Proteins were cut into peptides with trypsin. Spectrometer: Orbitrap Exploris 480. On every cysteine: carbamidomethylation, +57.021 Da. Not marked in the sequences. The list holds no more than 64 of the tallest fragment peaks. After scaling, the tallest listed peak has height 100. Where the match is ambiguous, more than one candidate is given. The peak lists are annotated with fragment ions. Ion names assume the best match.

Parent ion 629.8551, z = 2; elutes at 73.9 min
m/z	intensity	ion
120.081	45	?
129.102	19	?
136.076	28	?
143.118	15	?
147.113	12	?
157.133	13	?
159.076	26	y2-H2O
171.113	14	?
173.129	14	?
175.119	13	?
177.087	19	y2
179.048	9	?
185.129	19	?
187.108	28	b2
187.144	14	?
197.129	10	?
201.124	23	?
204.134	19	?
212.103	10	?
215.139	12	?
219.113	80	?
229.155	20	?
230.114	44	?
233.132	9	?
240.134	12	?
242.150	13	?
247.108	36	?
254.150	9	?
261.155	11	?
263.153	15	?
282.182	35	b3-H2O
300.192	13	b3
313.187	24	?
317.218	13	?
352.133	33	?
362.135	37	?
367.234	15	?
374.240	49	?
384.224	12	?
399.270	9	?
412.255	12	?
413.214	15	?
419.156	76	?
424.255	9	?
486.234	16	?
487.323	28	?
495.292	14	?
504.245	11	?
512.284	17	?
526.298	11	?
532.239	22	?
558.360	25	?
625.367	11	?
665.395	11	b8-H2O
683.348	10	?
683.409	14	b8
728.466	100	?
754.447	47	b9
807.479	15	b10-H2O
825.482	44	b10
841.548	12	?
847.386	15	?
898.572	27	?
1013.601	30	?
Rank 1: VSILGAAAAAVASAS (moderate)
Measured neutral mass: 1257.696 Da